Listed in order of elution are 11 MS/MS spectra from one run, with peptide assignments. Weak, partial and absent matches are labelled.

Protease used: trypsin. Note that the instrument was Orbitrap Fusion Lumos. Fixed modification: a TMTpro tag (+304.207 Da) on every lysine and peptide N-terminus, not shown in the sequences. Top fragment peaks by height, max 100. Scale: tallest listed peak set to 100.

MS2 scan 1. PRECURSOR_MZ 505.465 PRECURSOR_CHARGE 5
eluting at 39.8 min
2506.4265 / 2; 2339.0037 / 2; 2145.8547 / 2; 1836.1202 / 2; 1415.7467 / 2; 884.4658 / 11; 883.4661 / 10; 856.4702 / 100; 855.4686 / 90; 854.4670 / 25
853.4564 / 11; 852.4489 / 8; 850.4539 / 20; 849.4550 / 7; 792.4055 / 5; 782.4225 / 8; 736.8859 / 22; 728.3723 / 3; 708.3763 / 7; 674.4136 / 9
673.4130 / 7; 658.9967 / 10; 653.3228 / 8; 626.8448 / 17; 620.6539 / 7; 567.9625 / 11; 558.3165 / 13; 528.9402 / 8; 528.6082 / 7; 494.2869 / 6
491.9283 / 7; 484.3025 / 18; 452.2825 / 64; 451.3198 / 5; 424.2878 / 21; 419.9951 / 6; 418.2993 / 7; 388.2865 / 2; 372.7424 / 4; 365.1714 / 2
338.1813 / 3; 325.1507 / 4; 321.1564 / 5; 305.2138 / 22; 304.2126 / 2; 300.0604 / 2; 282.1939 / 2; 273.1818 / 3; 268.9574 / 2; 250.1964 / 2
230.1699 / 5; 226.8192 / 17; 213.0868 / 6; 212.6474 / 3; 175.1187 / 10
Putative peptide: FPN(+0.98)GTTQGYHQENHRK - strong; alternatively FPNGTTQ(+0.98)GYHQENHRK - very weak
Explained intensity: 33%
Fragment assignments (first sequence): 304.21 is y2^2+, 305.21 is cleaved tag, 372.74 is y3^2+, 424.29 is a1, 451.32 is y1, 452.28 is b1, 494.29 is y5^2+, 558.32 is y6^2+, 567.96 is y11^3+, 620.65 is y13^3+, 626.84 is y7^2+, 659.00 is y14^3+, 708.38 is y8^2+, 728.37 is y9-17^2+, 736.89 is y9^2+, 792.41 is y10-17^2+, 1415.75 is y8

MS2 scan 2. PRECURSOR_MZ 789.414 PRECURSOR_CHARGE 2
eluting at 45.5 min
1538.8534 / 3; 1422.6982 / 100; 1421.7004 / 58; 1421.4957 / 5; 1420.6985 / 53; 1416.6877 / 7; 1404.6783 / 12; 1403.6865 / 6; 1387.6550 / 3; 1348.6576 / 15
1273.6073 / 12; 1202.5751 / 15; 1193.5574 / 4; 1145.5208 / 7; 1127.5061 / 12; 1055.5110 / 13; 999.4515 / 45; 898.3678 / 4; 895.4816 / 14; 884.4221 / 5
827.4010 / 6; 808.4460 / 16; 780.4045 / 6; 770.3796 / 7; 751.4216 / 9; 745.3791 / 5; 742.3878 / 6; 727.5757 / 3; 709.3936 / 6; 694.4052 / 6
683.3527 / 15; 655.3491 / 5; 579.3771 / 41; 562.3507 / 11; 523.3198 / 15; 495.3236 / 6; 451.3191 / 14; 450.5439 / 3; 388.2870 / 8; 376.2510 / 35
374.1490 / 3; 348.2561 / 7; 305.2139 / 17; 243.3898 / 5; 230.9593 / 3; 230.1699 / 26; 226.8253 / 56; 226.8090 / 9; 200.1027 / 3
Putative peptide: AHME(-18.01)EDAGK - weak; alternatively AHMEE(-18.01)DAGK - weak
Fragment assignments (first sequence): 305.21 is cleaved tag, 348.26 is a1, 376.25 is b1, 451.32 is y1, 562.35 is y3-17, 579.38 is y3, 694.41 is y4, 780.40 is prec-18^2+, 884.42 is b5, 999.45 is b6, 1127.51 is b8, 1202.58 is y8

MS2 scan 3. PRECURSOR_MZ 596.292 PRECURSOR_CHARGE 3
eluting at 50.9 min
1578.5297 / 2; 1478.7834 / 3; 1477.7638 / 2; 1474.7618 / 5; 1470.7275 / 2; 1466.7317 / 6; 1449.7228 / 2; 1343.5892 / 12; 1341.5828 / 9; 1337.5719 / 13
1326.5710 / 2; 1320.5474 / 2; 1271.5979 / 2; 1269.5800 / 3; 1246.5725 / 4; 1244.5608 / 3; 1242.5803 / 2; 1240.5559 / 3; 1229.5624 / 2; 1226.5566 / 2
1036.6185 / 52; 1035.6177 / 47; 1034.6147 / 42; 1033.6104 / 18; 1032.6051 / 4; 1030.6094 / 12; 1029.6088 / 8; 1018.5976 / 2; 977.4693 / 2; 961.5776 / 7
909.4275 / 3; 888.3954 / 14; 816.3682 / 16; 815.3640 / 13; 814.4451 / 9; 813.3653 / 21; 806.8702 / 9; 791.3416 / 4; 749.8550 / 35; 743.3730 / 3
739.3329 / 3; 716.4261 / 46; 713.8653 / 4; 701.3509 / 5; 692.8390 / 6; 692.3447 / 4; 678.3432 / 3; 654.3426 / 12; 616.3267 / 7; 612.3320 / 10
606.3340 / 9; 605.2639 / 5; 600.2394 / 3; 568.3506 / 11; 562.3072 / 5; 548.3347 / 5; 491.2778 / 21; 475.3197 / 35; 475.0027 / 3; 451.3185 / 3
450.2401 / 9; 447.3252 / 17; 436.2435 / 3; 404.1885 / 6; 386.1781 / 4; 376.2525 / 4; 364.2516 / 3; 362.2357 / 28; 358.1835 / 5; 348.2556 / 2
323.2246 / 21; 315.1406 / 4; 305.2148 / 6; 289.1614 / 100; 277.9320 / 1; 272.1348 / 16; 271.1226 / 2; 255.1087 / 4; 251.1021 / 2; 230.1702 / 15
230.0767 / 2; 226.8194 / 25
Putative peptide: GYSMRPWSNN(+0.98)NR - very strong
Explained intensity: 29%
Fragment assignments: 272.13 is y2-17, 289.16 is y2, 305.21 is cleaved tag, 362.24 is b1, 386.18 is y3-18, 404.19 is y3, 450.24 is b5^2+, 600.24 is internal PWSNN(+0.98), 605.26 is y5, 612.33 is b3, 692.34 is b9^2+, 743.37 is b4, 749.86 is b10^2+, 791.34 is y6, 806.87 is b11^2+, 888.40 is y7, 1244.56 is y10-18

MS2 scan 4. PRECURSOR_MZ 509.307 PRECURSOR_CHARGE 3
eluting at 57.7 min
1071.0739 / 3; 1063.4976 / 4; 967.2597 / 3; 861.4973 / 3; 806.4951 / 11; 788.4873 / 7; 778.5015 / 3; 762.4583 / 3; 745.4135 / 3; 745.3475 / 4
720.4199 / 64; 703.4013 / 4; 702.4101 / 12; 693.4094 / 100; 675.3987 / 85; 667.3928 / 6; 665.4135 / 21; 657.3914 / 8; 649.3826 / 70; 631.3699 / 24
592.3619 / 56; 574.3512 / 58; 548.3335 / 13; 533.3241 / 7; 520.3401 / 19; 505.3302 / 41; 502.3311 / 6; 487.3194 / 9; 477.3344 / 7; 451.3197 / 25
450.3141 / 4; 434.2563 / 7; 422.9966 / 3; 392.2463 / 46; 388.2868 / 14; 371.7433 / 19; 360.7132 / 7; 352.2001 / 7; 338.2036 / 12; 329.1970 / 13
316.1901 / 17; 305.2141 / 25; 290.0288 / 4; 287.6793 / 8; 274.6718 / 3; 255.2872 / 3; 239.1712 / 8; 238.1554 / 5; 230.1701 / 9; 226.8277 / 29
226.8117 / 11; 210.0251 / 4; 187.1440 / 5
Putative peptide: SISTIAES(-18.01)K - strong
Explained intensity: 76%
Fragment assignments: 305.21 is cleaved tag, 316.19 is y3-18^2+, 352.20 is y4-17^2+, 360.71 is y4^2+, 392.25 is b1, 451.32 is y1, 477.33 is a2, 487.32 is b2-18, 502.33 is y2-18, 505.33 is b2, 520.34 is y2, 574.35 is b3-18, 592.36 is b3, 631.37 is y3-18, 649.38 is y3, 665.41 is a4, 675.40 is b4-18, 693.41 is b4, 702.41 is y4-18, 720.42 is y4, 778.50 is a5, 788.49 is b5-18, 806.50 is b5

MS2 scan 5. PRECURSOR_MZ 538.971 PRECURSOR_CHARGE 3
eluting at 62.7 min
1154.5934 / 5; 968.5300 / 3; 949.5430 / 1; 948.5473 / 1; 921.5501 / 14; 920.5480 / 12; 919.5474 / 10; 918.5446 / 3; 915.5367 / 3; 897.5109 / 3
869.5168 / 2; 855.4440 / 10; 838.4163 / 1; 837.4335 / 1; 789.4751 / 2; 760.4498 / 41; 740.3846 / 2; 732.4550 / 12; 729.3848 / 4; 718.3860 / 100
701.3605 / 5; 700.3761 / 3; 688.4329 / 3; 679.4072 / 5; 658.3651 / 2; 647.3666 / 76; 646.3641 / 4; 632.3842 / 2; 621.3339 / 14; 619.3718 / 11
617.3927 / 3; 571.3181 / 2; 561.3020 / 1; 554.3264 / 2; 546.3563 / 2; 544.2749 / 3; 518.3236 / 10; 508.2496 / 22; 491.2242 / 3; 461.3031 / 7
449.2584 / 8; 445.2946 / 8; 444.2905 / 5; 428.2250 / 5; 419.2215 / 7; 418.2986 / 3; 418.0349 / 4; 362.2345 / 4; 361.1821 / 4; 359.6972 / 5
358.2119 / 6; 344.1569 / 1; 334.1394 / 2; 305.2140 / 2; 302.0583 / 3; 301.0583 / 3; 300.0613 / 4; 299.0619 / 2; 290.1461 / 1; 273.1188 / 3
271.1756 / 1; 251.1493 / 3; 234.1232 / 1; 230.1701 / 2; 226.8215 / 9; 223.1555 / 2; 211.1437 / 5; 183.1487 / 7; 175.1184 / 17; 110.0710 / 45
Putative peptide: GVGQ(+0.98)IHPIFADR - very strong
Explained intensity: 79%
Fragment assignments: 110.07 is imm(H), 175.12 is y1, 183.15 is internal PI-28, 211.14 is internal PI, 223.16 is internal IH-28, 251.15 is internal IH, 273.12 is y2-17, 290.15 is y2, 305.21 is cleaved tag, 334.14 is internal FAD, 344.16 is y3-17, 358.21 is internal PIF, 359.70 is y6^2+, 361.18 is y3, 362.23 is b1, 419.22 is y7-18^2+, 428.23 is y7^2+, 449.26 is b6^2+, 461.30 is b2, 491.22 is y4-17, 508.25 is y4, 518.32 is b3, 544.27 is internal PIFAD, 554.33 is b8^2+, 619.37 is a4, 621.33 is y5, 647.37 is b4, 700.38 is y6-18, 701.36 is y6-17, 718.39 is y6, 732.46 is a5, 760.45 is b5, 837.43 is y7-18, 838.42 is y7-17, 855.44 is y7, 869.52 is a6, 897.51 is b6, 968.53 is y8, 1154.59 is y10

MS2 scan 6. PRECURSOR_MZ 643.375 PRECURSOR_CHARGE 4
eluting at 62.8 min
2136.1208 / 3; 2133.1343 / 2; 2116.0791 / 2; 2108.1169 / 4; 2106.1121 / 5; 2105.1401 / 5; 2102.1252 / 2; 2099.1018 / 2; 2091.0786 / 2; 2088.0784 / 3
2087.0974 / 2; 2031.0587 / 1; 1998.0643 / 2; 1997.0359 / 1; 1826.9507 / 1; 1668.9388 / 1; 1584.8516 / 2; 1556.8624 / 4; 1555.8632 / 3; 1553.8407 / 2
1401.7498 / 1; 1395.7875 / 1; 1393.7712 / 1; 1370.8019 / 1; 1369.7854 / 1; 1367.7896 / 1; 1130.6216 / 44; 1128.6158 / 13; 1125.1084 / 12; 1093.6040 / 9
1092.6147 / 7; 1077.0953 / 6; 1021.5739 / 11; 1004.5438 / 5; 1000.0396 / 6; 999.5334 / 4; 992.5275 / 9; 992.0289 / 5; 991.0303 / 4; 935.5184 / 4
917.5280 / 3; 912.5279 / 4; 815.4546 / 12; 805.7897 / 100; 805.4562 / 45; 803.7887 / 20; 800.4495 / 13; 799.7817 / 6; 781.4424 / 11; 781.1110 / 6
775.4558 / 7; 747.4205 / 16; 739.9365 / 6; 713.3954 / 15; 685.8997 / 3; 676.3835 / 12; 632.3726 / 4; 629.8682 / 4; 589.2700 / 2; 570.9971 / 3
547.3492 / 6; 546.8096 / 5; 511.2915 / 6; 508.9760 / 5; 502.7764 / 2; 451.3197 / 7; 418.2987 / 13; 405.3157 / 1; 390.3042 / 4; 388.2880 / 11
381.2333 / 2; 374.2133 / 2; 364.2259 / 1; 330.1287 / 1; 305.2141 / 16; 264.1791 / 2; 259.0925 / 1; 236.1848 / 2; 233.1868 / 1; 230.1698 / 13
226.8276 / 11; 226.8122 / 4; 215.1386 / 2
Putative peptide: IEEALGEKAPYN(-17.03)GRK - moderate
Fragment assignments: 305.21 is cleaved tag, 330.13 is internal EEA, 381.23 is y4^2+, 390.30 is a1, 418.30 is b1, 451.32 is y1, 502.78 is y6-17^2+, 508.98 is y8^3+, 511.29 is y6^2+, 546.81 is y7^2+, 571.00 is y10^3+, 632.37 is y12^3+, 676.38 is b3, 739.94 is b8^2+, 747.42 is b4, 775.46 is b9^2+, 912.53 is y11^2+, 917.53 is b6, 1004.54 is y6-17, 1021.57 is y6, 1077.10 is y14^2+, 1092.61 is y7

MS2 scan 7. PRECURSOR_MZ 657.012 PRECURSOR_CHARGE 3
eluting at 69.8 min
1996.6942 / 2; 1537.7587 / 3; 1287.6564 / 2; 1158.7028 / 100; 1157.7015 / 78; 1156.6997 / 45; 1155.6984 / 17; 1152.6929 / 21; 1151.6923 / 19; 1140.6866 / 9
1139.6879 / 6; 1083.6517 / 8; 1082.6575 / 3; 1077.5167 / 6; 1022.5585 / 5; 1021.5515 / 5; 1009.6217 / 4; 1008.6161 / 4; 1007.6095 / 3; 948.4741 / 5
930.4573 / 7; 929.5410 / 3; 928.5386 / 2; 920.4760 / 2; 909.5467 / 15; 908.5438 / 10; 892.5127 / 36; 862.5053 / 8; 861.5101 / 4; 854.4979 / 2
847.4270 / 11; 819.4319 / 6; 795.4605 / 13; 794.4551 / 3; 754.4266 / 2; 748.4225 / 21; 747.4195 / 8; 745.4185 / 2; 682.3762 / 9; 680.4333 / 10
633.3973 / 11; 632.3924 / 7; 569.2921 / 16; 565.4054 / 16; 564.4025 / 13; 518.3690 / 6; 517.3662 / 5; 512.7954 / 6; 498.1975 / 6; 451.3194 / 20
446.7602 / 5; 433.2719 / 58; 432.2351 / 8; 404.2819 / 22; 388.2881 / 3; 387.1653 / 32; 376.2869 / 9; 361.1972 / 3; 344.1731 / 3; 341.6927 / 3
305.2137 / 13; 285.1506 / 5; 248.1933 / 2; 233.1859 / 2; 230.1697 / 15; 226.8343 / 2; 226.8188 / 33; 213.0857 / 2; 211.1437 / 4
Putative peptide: QPN(-17.03)GYTEPLLHAWR - moderate
Fragment assignments: 285.15 is y4^2+, 305.21 is cleaved tag, 341.69 is y5^2+, 344.17 is y2-17, 361.20 is y2, 432.24 is y3, 433.27 is b1, 446.76 is y7^2+, 569.29 is y4, 682.38 is y5, 795.46 is y6, 819.43 is a5, 847.43 is b5, 892.51 is y7, 920.48 is a6, 930.46 is b6-18, 948.47 is b6, 1021.55 is y8, 1022.56 is y8 isotope, 1077.52 is b7, 1287.66 is b9

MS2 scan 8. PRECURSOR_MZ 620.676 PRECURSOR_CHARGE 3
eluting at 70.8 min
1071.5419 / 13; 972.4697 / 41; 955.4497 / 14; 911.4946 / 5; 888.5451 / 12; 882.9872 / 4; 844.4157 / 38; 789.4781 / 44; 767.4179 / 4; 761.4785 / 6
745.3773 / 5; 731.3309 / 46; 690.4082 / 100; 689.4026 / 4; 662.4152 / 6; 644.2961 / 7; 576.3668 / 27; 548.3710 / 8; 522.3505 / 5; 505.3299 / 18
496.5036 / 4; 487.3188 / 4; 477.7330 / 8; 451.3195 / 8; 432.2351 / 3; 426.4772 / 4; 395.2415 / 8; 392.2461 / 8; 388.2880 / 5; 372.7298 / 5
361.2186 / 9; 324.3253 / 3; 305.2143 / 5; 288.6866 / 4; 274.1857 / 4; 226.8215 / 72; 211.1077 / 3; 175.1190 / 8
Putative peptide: SLANVVQLSN(-17.03)GESVR - moderate
Fragment assignments: 175.12 is y1, 274.19 is y2, 305.21 is cleaved tag, 361.22 is y3, 392.25 is b1, 477.73 is y9-18^2+, 487.32 is b2-18, 505.33 is b2, 548.37 is a3, 576.37 is b3, 644.30 is y6, 662.42 is a4, 690.41 is b4, 731.33 is y7, 761.48 is a5, 789.48 is b5, 844.42 is y8, 888.55 is b6, 955.45 is y9-17, 972.47 is y9, 1071.54 is y10

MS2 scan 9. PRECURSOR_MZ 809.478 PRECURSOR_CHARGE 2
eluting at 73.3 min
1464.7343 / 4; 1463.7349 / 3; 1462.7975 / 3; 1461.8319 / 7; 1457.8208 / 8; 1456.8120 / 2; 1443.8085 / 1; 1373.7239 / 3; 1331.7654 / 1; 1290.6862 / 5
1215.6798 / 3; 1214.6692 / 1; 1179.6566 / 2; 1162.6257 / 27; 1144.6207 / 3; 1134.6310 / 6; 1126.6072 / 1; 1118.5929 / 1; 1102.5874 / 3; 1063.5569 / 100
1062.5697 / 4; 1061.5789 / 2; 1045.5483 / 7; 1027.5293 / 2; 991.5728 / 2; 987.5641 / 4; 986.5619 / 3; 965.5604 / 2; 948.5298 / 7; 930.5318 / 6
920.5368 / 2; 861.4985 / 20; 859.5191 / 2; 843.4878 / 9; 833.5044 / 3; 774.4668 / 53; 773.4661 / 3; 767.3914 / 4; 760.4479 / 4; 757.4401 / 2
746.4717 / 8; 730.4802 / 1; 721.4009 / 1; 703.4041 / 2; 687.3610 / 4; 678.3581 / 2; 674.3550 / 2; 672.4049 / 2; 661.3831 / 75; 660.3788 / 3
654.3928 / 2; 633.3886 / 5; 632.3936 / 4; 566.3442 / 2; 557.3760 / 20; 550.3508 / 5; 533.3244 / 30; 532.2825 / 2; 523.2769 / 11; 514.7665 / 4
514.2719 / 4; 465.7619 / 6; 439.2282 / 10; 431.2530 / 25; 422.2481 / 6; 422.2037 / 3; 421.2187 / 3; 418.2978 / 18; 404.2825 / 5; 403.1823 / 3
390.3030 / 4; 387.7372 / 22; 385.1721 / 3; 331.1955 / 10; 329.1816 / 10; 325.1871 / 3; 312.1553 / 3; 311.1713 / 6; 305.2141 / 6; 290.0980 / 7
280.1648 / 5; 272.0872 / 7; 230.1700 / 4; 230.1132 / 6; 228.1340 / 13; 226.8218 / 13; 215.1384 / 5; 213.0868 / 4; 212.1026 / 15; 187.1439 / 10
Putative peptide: VLDQVSN(+0.98)GVLIR - moderate
Fragment assignments: 305.21 is cleaved tag, 404.28 is b1, 557.38 is y5, 632.39 is b3, 672.40 is y6, 760.45 is b4, 859.52 is b5, 986.56 is y9, 987.56 is y9 isotope, 1061.58 is b7, 1118.59 is b8, 1214.67 is y11

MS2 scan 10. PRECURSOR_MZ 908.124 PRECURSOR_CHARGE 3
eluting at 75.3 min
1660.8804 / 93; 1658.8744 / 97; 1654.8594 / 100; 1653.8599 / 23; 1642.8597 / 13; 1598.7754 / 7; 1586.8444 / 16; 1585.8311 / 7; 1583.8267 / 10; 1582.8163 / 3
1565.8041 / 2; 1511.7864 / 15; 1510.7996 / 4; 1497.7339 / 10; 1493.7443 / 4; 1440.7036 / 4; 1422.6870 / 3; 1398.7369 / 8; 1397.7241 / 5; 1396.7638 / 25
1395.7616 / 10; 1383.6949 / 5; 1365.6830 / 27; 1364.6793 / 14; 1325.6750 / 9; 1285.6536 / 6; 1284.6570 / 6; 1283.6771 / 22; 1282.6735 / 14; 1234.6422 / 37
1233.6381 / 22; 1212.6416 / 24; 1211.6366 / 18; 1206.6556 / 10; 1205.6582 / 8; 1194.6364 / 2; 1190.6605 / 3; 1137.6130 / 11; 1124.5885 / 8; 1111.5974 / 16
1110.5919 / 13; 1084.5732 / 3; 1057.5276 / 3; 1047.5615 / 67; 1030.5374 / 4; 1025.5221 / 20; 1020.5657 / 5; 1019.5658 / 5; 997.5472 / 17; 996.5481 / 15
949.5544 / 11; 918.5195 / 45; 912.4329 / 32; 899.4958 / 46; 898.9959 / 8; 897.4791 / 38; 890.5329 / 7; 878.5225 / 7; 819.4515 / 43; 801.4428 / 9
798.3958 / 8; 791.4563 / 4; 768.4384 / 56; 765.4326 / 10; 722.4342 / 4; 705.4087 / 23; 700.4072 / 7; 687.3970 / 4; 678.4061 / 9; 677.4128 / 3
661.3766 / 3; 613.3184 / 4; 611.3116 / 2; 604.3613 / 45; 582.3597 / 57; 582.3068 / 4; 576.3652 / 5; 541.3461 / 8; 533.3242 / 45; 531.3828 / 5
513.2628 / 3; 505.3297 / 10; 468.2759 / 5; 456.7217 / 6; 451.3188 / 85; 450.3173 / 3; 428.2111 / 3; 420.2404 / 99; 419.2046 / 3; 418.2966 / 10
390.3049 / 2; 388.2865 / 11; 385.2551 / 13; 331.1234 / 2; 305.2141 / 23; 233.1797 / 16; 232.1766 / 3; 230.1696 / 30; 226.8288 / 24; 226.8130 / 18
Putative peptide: YNTN(+0.98)GGIVTGDGMGMALSHGVPLR - moderate; alternatively YN(+0.98)TNGGIVTGDGMGMALSHGVPLR - very weak
Fragment assignments (first sequence): 305.21 is cleaved tag, 385.26 is y3, 468.28 is b1, 541.35 is y5, 661.38 is y6-17, 678.41 is y6, 765.43 is y7, 798.40 is b4, 878.52 is y8, 912.43 is b6, 949.55 is y9, 1025.52 is b7, 1124.59 is b8, 1137.61 is y11, 1282.67 is b10, 1283.68 is b10 isotope, 1325.68 is y13, 1422.69 is y14-18, 1440.70 is y14, 1497.73 is y15, 1598.78 is y16

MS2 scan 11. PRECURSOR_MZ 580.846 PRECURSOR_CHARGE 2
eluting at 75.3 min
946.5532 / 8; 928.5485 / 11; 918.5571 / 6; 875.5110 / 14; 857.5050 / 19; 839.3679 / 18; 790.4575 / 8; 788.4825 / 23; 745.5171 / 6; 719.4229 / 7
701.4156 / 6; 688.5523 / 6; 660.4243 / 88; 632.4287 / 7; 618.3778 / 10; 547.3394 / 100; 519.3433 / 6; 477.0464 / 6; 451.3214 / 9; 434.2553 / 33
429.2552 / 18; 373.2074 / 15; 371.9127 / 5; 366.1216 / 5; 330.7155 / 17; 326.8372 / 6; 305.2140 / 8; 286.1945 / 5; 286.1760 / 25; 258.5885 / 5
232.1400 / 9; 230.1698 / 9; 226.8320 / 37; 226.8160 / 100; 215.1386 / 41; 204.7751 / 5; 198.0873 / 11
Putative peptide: ELLQSALT(-18.01) - strong
Explained intensity: 57%
Fragment assignments: 215.14 is y2, 286.18 is y3, 305.21 is cleaved tag, 373.21 is y4, 434.26 is b1, 519.34 is a2, 547.34 is b2, 632.43 is a3, 660.42 is b3, 788.48 is b4, 857.51 is b5-18, 875.51 is b5, 918.56 is a6, 928.55 is b6-18, 946.55 is b6